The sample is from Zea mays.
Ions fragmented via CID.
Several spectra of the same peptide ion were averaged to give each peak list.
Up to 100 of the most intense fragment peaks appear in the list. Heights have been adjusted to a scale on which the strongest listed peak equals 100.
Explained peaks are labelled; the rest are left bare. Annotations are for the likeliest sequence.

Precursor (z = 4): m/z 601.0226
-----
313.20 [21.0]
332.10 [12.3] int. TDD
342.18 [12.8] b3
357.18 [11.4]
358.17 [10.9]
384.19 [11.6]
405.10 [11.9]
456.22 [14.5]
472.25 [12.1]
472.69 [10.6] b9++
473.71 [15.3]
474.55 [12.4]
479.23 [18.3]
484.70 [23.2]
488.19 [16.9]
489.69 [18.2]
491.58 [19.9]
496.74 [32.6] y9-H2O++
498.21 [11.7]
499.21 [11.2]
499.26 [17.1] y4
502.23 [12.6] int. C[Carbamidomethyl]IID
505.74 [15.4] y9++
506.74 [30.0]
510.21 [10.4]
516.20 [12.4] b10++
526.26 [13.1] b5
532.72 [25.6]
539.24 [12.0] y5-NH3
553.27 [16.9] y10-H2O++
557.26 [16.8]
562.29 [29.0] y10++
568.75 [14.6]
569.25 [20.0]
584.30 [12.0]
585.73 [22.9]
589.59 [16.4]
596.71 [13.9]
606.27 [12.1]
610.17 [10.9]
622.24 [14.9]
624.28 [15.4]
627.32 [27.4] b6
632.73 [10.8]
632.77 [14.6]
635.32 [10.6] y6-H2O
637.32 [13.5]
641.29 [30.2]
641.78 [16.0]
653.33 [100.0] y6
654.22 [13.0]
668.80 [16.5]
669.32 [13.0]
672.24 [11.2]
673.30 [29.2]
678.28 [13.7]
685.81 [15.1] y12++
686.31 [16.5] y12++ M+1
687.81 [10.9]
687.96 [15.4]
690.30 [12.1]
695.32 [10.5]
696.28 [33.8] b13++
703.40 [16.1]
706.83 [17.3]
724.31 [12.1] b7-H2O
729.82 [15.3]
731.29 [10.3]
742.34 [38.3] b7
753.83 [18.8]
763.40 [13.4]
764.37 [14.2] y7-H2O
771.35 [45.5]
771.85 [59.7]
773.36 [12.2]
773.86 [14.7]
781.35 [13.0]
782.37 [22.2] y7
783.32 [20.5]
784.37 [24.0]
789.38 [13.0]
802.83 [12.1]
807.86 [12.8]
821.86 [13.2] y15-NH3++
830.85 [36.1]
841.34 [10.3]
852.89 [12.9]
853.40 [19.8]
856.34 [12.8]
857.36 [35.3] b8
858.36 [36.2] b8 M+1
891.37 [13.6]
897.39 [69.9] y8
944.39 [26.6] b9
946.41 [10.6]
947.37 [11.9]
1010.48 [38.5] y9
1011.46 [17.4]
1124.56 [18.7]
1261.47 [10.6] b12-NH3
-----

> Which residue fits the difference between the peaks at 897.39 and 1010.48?
The spacing of 113.09 matches leucine or isoleucine (L/I), whose residue mass is 113.08.

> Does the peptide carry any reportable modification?
Yes: carbamidomethylation on C12.

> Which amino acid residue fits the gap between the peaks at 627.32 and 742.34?
The distance between the peaks is 115.02, which fits the residue mass of aspartate (D), 115.03.

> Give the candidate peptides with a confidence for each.
GQRPSTDDSSSC[Carbamidomethyl]IIDEPGSQHK
Confidence in the match: 99%
Alternative assignments: n/a

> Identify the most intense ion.
The peak at m/z 653.33 is y6: the last 6 residues (PGSQHK), charge 1+.